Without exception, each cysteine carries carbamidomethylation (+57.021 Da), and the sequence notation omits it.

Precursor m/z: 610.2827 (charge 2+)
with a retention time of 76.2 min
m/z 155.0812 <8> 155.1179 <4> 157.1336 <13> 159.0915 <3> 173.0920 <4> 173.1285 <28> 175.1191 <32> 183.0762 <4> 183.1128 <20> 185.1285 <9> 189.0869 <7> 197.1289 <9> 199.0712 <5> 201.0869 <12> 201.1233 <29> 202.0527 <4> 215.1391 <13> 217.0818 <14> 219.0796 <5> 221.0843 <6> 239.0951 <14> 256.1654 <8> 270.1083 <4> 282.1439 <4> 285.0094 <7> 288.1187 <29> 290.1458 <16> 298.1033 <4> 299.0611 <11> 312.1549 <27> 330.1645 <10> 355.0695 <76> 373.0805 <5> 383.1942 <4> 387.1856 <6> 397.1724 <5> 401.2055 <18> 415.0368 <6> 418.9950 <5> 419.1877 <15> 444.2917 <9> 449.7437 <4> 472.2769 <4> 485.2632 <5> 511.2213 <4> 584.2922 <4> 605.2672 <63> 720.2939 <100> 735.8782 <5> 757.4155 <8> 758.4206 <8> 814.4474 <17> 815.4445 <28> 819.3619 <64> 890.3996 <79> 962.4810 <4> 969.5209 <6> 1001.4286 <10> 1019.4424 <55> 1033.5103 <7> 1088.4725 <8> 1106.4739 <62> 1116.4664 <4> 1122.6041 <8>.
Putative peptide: LSEAVDWEDR
Posterior probability: 99%
Modifications: none | Precursor error: -0.7 ppm | Share of listed intensity explained: 68% | Bonds covered: 9 of 9 | Residues whose order the peaks leave open: none
Ion assignments: [(159.0915, "immonium W"), (173.0920, "internal-EA-CO"), (173.1285, "a2"), (175.1191, "y1"), (183.0762, "internal-EA-H2O"), (183.1128, "b2-H2O"), (189.0869, "internal-SE-CO"), (199.0712, "internal-SE-H2O"), (201.0869, "internal-EA"), (201.1233, "b2"), (217.0818, "internal-SE"), (270.1083, "internal-SEA-H2O"), (288.1187, "internal-SEA"), (290.1458, "y2"), (312.1549, "b3-H2O"), (330.1645, "b3"), (383.1942, "b4-H2O"), (387.1856, "internal-SEAV"), (401.2055, "b4"), (419.1877, "y3"), (605.2672, "y4"), (720.2939, "y5"), (819.3619, "y6"), (890.3996, "y7"), (1001.4286, "y8-H2O"), (1019.4424, "y8"), (1088.4725, "y9-H2O"), (1106.4739, "y9")]

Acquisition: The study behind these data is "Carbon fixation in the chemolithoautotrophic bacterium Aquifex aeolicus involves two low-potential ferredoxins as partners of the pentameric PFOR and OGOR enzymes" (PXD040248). Derived from Aquifex aeolicus. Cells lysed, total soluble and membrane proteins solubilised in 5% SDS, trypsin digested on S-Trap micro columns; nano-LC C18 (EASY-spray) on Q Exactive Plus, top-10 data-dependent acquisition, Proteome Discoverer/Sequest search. The sample: strain: VF5; material: cells; medium: SME mineral medium with thiosulfate under H2/CO2; time: late exponential phase; extract: total protein extract (5% SDS), S-Trap digestion. Proteins were cut into peptides with trypsin. For these spectra the fragmentation method was HCD.